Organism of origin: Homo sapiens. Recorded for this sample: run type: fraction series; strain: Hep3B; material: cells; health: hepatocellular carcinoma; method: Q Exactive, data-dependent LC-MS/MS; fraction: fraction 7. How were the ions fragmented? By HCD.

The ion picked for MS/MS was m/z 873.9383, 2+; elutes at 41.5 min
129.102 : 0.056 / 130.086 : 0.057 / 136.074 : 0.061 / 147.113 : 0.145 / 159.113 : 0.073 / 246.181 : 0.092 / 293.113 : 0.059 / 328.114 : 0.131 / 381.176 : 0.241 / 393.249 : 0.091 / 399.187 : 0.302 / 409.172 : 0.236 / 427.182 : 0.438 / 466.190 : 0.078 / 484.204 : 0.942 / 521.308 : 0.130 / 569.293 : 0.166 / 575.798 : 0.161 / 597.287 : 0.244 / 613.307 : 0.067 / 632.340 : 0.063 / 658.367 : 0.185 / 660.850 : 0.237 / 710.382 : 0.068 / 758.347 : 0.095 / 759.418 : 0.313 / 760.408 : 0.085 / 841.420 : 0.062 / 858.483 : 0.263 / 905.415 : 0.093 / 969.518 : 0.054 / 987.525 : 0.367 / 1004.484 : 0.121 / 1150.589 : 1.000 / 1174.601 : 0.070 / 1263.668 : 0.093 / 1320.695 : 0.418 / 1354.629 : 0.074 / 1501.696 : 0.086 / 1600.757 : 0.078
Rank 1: [Gln->pyro-Glu]-QESVGIYEVTHQFVK
Match probability: 0.99
Modifications: cyclisation to pyroglutamate on the N-terminus
Chemical formula: C80H119N19O25
Calculated mass: 1745.8625 Da
Mass error: -0.2 ppm
Intensity explained: 88%
Bond coverage: 12 of 14
Taxon: Homo sapiens
Order not fixed by the main ion series: Q1-S3
Peaks accounted for:
129.102 : 0.056 <y1-H2O> / 130.086 : 0.057 <y1-NH3> / 136.074 : 0.061 <immonium Y> / 147.113 : 0.145 <y1> / 159.113 : 0.073 <?> / 246.181 : 0.092 <y2> / 293.113 : 0.059 <internal YE> / 328.114 : 0.131 <b3> / 381.176 : 0.241 <?> / 393.249 : 0.091 <y3> / 399.187 : 0.302 <a4> / 409.172 : 0.236 <b4-H2O> / 427.182 : 0.438 <b4> / 466.190 : 0.078 <b5-H2O> / 484.204 : 0.942 <b5> / 521.308 : 0.130 <y4> / 569.293 : 0.166 <a6> / 575.798 : 0.161 <y9++> / 597.287 : 0.244 <b6> / 613.307 : 0.067 <?> / 632.340 : 0.063 <y10++> / 658.367 : 0.185 <y5> / 660.850 : 0.237 <y11++> / 710.382 : 0.068 <y12++> / 758.347 : 0.095 <?> / 759.418 : 0.313 <y6> / 760.408 : 0.085 <?> / 841.420 : 0.062 <?> / 858.483 : 0.263 <y7> / 905.415 : 0.093 <?> / 969.518 : 0.054 <y8-H2O> / 987.525 : 0.367 <y8> / 1004.484 : 0.121 <?> / 1150.589 : 1.000 <y9> / 1174.601 : 0.070 <?> / 1263.668 : 0.093 <y10> / 1320.695 : 0.418 <y11> / 1354.629 : 0.074 <b12> / 1501.696 : 0.086 <b13> / 1600.757 : 0.078 <b14>